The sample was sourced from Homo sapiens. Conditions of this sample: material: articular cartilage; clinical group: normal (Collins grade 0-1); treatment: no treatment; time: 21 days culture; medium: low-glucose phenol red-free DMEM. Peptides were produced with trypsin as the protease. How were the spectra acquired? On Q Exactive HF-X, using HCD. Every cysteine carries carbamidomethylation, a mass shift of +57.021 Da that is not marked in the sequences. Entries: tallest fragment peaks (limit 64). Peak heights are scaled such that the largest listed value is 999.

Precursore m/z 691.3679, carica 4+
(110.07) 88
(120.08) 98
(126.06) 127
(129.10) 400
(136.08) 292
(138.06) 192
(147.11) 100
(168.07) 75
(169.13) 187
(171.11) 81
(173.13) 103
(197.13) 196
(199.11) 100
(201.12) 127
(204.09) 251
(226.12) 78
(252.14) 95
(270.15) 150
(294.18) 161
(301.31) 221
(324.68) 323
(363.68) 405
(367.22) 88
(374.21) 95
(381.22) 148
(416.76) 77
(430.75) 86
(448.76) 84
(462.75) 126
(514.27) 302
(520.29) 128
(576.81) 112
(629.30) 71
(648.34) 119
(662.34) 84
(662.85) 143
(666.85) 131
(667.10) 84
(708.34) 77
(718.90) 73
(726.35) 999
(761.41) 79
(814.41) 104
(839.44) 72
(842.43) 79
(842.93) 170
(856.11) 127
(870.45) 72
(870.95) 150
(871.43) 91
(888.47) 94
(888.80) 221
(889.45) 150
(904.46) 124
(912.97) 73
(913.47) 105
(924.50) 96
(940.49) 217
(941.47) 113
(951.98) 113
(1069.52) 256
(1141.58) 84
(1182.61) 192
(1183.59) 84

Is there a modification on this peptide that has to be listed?
Yes. On the peptide: deamidation on N20.

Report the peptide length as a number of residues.
Length: 24 residues.

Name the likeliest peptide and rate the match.
#1 VPTAIHQLYLDSNKIETIPN(deam)GYFK (confidence 99%)

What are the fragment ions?
110.07: Imm-H; 120.08: Imm-F; 129.10: y1-H2O; 136.08: Imm-Y; 147.11: y1; 169.13: a2; 171.11: internal-PT-CO; 197.13: b2; 199.11: internal-PT; 252.14: internal-PTA-H2O; 270.15: internal-PTA; 294.18: y2; 363.68: y6++; 374.21: b7++; 430.75: b8++; 514.27: y4; 520.29: internal-PTAIH; 629.30: y5; 726.35: y6; 839.44: y7; 856.11: y22+++; 870.45: y15++; 888.47: y23+++; 888.80: y23+++ iso1; 940.49: y8; 951.98: y16++; 1069.52: y9; 1182.61: y10